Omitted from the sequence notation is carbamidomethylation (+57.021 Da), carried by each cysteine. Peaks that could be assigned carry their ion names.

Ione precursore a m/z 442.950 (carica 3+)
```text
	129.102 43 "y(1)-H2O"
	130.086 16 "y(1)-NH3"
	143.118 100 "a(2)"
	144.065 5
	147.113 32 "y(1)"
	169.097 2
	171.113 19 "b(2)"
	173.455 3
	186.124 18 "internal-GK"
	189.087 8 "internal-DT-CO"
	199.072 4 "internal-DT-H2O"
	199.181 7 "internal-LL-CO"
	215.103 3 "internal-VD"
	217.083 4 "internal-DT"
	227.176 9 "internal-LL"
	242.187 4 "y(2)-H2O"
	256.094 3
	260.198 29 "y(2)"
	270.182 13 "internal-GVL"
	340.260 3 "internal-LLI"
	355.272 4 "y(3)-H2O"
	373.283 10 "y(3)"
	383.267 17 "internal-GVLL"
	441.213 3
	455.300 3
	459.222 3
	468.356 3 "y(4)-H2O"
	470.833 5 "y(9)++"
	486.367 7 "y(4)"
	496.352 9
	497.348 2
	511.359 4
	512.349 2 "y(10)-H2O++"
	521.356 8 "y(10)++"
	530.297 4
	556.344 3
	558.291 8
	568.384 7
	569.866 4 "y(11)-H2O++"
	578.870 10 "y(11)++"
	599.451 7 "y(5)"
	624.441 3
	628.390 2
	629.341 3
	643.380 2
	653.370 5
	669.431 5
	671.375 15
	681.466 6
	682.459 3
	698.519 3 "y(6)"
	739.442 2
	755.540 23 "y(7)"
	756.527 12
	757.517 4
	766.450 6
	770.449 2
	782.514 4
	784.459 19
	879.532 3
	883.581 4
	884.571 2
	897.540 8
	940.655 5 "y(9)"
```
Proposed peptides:
  AVDTGKGVLLIIK (prob. 0.99)
Modifications: none; Molecular formula: C61H111N15O17; Calculated monoisotopic mass: 1325.8282 Da; Intensity explained: 71%; Bond coverage: 10 of 12; Protein match: phosphoenolpyruvate--glycerone phosphotransferase (dhaK, D5RCT7); Observed mass: 1325.828 Da; Residues the ladder does not order: A1-V2, G5-K6

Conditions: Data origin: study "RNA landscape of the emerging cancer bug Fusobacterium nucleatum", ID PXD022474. In terms of species, the sample is from Fusobacterium nucleatum subsp. nucleatum ATCC 23726. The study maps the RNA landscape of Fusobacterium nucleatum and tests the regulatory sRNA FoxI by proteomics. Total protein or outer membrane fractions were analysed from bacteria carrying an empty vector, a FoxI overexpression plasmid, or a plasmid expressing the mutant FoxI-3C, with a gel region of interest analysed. Experimental condition: strain: ATCC 23726. Enzyme: trypsin. Tandem mass spectra were obtained on Orbitrap Fusion by means of HCD fragmentation.